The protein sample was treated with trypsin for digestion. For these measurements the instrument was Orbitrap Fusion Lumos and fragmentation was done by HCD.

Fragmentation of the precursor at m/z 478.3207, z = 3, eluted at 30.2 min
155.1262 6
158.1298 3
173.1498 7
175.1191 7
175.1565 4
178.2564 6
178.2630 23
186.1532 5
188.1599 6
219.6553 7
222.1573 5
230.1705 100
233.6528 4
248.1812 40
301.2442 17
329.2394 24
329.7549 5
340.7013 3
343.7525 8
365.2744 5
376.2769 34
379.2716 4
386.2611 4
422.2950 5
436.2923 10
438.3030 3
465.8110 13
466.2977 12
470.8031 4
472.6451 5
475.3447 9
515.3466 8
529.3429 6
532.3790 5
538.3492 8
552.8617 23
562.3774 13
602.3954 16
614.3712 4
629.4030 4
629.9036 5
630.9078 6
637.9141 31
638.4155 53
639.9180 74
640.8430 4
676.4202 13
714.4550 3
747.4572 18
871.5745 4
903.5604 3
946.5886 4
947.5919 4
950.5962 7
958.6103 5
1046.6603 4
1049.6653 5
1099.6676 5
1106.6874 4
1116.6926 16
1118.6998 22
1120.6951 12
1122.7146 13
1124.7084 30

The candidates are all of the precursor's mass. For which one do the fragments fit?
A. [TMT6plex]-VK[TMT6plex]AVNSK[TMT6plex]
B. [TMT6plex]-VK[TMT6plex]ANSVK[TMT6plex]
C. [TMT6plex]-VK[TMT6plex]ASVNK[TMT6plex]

Select B ([TMT6plex]-VK[TMT6plex]ANSVK[TMT6plex]). Totals of matched b and y ions: 8 for A, 13 for B and 8 for C.

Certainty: almost certain, 99%
Peak labels: whole tag (230.17); a1 (301.24); b1 (329.24); b2(2+) (343.75); y1 (376.28); b3(2+) (379.27); b4(2+) (436.29); b5-H2O(2+) (470.80); precursor-NH3(3+) (472.65); y2 (475.34); b6(2+) (529.34); y6(2+) (552.86); y3 (562.38); y4 (676.42); y5 (747.46); b4 (871.57); b5 (958.61)